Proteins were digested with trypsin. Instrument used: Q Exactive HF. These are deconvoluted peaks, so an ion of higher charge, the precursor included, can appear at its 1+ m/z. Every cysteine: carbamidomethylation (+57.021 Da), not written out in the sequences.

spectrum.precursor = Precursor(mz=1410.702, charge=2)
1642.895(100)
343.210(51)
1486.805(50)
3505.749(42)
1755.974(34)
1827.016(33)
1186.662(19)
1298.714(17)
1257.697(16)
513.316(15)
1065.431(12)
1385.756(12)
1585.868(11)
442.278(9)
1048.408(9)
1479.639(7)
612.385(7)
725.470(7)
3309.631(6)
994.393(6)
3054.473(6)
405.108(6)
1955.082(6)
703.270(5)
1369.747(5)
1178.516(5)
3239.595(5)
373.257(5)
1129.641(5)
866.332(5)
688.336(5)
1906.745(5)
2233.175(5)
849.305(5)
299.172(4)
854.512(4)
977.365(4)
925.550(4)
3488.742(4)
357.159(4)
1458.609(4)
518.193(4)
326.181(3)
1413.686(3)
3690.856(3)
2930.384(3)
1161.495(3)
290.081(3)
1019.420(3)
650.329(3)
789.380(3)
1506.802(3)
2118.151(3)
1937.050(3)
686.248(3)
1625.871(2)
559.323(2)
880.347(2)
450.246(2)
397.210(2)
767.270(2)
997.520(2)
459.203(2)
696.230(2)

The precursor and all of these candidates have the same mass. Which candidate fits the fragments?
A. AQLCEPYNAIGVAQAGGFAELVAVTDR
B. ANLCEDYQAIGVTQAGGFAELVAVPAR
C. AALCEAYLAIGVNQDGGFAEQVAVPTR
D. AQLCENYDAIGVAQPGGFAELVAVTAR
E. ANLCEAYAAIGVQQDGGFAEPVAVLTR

Select B (ANLCEDYQAIGVTQAGGFAELVAVPAR). b and y ions matched in the spectrum: 0 for A, 26 for B, 0 for C, 8 for D and 3 for E.

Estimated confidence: 99%
Marked peaks:
mz,ion
1642.895,y17
343.210,y3
1486.805,y15
1755.974,y18
1827.016,y19
1186.662,y12
1257.697,y13
513.316,y5
1065.431,b9
1385.756,y14
1585.868,y16
442.278,y4
1048.408,b9-NH3
612.385,y6
725.470,y7
994.393,b8
405.108,internal CED
1955.082,y20
703.270,b6
1178.516,b10
1129.641,y11
866.332,b7
2233.175,y22
849.305,b7-NH3
299.172,b3
854.512,y8
977.365,b8-NH3
925.550,y9
518.193,internal LCED
326.181,y3-NH3
1161.495,b10-NH3
290.081,internal CE
2118.151,y21
1937.050,y20-H2O
686.248,b6-NH3
1625.871,y17-NH3
459.203,b4